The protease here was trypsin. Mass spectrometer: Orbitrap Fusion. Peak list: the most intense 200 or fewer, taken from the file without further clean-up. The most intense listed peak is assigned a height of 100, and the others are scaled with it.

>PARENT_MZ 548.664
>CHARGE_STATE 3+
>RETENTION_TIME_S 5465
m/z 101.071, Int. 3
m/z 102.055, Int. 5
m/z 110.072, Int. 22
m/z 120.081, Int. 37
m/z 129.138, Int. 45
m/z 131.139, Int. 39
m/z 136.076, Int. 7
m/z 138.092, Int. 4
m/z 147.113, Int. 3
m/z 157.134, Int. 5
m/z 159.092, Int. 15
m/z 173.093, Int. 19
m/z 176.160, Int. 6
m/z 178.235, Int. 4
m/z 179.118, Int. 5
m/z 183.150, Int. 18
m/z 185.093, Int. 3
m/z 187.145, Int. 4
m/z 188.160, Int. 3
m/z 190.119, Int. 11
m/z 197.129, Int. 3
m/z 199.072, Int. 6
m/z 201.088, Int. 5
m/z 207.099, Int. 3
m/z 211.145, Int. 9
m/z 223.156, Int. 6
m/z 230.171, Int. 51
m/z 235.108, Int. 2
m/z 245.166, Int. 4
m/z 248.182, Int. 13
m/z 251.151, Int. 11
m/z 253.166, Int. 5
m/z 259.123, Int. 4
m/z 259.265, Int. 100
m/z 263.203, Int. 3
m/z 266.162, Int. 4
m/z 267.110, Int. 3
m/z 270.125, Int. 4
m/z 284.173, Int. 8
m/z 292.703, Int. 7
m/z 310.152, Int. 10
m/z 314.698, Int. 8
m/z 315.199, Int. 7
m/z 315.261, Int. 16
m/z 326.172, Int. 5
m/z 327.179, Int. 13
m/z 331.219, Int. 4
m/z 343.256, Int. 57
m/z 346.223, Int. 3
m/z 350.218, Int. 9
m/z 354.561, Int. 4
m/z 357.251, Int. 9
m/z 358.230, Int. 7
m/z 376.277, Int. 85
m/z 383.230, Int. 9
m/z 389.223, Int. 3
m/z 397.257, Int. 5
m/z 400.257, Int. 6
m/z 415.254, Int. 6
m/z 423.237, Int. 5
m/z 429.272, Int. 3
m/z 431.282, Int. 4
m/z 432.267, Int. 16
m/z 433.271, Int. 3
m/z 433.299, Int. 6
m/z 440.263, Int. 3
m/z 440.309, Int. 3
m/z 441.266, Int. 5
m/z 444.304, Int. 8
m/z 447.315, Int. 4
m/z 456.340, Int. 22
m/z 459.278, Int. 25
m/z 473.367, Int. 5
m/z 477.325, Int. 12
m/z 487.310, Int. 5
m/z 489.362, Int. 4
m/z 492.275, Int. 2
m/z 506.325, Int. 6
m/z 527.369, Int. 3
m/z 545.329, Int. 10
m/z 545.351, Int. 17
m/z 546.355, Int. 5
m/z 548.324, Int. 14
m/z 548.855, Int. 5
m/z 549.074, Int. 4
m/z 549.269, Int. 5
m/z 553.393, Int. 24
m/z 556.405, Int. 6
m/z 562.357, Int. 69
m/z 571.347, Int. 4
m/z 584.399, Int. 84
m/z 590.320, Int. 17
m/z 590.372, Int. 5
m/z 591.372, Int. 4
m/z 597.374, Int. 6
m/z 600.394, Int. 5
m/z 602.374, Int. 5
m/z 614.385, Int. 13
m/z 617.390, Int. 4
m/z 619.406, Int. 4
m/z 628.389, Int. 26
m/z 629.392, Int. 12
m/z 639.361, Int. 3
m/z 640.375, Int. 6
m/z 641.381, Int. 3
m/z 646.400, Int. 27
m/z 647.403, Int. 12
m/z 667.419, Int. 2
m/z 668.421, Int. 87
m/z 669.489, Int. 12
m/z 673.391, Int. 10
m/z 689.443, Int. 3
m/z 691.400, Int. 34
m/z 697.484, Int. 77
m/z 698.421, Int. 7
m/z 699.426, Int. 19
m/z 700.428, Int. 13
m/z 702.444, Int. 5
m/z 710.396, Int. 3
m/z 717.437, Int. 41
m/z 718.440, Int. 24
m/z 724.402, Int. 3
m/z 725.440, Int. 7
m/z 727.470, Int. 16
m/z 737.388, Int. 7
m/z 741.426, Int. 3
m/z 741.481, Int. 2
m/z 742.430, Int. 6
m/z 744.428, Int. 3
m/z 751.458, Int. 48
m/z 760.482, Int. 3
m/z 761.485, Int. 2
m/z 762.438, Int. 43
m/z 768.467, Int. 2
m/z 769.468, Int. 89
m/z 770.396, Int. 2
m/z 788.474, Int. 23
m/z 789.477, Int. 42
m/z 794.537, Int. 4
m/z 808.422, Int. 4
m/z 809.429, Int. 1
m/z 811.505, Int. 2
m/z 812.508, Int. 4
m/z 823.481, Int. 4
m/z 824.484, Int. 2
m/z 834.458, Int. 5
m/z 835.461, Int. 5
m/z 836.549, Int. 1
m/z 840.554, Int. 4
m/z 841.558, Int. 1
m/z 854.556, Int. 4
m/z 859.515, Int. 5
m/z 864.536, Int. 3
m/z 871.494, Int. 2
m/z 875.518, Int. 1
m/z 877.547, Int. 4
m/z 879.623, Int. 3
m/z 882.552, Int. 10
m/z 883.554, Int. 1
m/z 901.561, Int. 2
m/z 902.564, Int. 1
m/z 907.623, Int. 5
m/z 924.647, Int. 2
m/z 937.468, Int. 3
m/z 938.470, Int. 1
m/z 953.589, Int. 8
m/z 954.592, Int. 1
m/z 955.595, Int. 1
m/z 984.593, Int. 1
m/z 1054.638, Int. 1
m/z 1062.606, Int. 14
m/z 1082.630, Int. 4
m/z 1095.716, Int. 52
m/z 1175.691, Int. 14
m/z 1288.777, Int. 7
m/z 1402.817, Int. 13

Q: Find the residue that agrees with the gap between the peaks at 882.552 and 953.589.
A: The spacing comes out at 71.037. That corresponds to alanine (A), residue mass 71.037.

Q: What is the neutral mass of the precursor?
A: 1642.970 Da, from (m/z − 1.00728) × 3.

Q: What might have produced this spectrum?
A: [+229.1629]-LPIDTIAEWK[+229.1629]
Est. probability: 99%
Competing matches: -

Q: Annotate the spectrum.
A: 102.06: immonium E, 129.14: tag reporter, 131.14: tag reporter, 159.09: immonium W, 230.17: whole tag, 315.26: a1, 326.17: int PID, 343.26: b1, 376.28: y1, 440.31: b2, 545.33: y2-NH3, 553.39: b3, 562.36: y2, 668.42: b4, 673.39: y3-H2O, 691.40: y3, 744.43: y4-H2O, 751.46: b5-H2O, 762.44: y4, 769.47: b5, 854.56: a6, 864.54: b6-H2O, 875.52: y5, 882.55: b6, 883.55: b6+i, 953.59: b7, 954.59: b7+i, 955.60: b7+2i, 1054.64: a8, 1082.63: b8

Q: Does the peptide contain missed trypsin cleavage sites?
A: Missed sites: 0.

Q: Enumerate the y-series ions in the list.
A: y1, y2, y3, y4 and y5.

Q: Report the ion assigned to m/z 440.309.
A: What appears at m/z 440.309 is b2, namely the first 2 residues (LP), charge 1+.

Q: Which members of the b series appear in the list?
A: b1, b2, b3, b4, b5, b6, b7 and b8.